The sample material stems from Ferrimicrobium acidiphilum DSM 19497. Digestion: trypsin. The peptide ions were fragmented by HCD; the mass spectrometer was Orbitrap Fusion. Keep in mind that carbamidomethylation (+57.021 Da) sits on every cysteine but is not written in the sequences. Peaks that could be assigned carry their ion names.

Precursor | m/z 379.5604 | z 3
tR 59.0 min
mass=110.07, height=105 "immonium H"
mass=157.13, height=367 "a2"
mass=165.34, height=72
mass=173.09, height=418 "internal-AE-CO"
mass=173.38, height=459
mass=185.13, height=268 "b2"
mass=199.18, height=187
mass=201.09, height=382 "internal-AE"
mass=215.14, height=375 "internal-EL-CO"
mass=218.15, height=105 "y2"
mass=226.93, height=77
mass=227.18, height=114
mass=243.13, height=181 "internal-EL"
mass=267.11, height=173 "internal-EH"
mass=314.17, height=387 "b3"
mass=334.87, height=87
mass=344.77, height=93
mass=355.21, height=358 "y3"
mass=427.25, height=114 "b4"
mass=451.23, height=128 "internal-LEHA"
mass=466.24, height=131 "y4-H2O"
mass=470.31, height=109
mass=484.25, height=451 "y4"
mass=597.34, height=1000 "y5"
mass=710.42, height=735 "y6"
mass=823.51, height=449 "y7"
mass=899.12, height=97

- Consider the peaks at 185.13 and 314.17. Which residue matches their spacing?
  The peaks are 129.04 apart, matching glutamate (E) with residue mass 129.04.

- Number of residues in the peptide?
  Length: 10 residues.

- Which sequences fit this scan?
  1. LAELLLEHAK, probability 0.99